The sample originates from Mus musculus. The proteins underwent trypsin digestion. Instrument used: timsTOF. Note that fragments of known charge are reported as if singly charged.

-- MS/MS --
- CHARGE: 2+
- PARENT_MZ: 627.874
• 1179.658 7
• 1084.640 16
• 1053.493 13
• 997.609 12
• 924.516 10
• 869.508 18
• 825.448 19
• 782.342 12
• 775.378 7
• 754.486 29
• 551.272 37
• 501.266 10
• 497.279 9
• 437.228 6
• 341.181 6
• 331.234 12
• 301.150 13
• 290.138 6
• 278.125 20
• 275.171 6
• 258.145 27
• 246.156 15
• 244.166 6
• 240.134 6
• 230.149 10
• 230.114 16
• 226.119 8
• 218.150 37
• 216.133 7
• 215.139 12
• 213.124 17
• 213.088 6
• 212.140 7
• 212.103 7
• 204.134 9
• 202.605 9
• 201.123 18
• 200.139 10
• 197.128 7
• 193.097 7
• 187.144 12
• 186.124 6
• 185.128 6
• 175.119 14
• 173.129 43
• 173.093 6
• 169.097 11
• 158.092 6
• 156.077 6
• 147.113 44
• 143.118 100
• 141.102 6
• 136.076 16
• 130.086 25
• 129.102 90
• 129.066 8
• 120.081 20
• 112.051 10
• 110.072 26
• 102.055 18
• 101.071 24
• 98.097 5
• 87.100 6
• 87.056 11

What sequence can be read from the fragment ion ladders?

The precursor at m/z 627.874 with charge 2+ has a neutral mass of 1253.733 Da.

y series | from C-terminus | start H2O + H+ (19.018):
y1 147.113: +128.095 = K
y2 218.150: +71.037 = A
y3 331.234: +113.084 = L/I
y ion 754.486: +423.252 = a gap that this step does not resolve
y ion 869.508: +115.022 = D
y ion 997.609: +128.101 = K
y ion 1084.640: +87.031 = S
How far from the last y ion to MH+? 170.10 = L/I with the terminal +57.02

b series (read from the N-terminus; start 1.007, a proton):
b2 258.145: +257.138 = a gap (could be E + K, or R + T, in either order)
b4 501.266: +243.121 = a gap (could be D + K, or R + S, in either order)
b ion 825.448: +324.182 = a gap that this step does not resolve
b ion 924.516: +99.068 = V
Remaining mass between the last b ion and MH+ - H2O: 312.21 = a gap consistent with R + R

Sequence with mass gaps: (+57.02)-LSKD(324.182 Da)VLAK. I and L are not distinguished.

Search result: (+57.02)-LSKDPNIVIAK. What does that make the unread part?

PNI weighs 324.180, for the gap of 324.182.
The whole peptide comes to 1253.734 Da, against 1253.733 measured.

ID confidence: fairly confident
Ions assigned:
- immonium N, 87.056
- y1-H2O, 129.102
- y1-NH3, 130.086
- a1, 143.118
- y1, 147.113
- y2-H2O, 200.139
- y2-NH3, 201.123
- y2, 218.150
- a2, 230.149
- b2-H2O, 240.134
- b2, 258.145
- y3, 331.234
- int(KDP), 341.181
- b4, 501.266
- y7, 754.486
- b7, 825.448
- y8, 869.508
- b8, 924.516
- y9, 997.609
- y10, 1084.640